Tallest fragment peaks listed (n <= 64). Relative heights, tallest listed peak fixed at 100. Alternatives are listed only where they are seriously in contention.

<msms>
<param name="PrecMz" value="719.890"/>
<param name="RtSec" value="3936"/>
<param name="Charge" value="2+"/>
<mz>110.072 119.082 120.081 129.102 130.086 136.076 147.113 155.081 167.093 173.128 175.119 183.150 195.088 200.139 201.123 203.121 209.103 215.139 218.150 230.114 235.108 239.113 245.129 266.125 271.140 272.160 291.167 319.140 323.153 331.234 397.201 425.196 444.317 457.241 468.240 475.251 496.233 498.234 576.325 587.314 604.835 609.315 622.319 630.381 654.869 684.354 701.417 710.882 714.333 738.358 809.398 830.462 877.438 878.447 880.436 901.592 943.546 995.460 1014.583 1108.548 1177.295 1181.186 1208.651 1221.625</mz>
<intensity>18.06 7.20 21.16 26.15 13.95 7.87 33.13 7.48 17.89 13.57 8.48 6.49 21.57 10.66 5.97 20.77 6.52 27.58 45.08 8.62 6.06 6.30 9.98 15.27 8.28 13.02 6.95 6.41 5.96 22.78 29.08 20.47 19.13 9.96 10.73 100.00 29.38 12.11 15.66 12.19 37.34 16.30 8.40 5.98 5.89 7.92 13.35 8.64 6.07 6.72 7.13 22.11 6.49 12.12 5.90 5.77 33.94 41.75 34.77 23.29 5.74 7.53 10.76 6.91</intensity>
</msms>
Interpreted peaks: 147.113 y(1); 218.150 y(2); 331.234 y(3); 444.317 y(4); 630.381 y(6); 701.417 y(7); 830.462 y(8); 943.546 y(9); 1014.583 y(10); 576.325 y(11)^2; 604.835 y(12)^2; 425.196 b(4); 496.233 b(5); 609.315 b(6); 738.358 b(7); 809.398 b(8); 880.436 b(9); 995.460 b(10); 498.234 b(10)^2; 1108.548 b(11); 1221.625 b(12); 129.102 y(1)-H2O; 130.086 y(1)-NH3; 200.139 y(2)-H2O; 201.123 y(2)-NH3; 203.121 a(2); 397.201 a(4); 468.240 a(5); 710.882 parent-H2O^2; 167.093 int(GH-CO); 195.088 int(GH); 209.103 int(HA); 266.125 int(GHA); 110.072 imm(H)
Possible sequences:
* MVGHAIEAADILAK [high]
PTMs: none; Chemical formula: C63H107N17O19S; Theoretical neutral mass: 1437.7650 Da; Intensity explained: 64%; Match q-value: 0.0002; Source protein: Pyruvate dehydrogenase E1 component subunit beta (A0A0F7SLN6); Residues: 262-275; Protein's organism: Phaffia rhodozyma; Precursor neutral mass: 1437.765 Da

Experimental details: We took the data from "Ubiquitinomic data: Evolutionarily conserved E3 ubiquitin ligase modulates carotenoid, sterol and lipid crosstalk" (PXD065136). The specimen is from Phaffia rhodozyma. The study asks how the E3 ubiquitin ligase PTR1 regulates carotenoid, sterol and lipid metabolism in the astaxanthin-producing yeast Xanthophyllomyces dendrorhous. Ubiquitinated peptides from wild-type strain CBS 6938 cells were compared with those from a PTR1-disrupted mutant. The sample: strain: CBS 6938; material: cells; time: 12 h culture; extract: K-ε-GG ubiquitin remnant peptide enrichment. Digest: trypsin. Instrument: Q Exactive HF-X (fragmentation by HCD).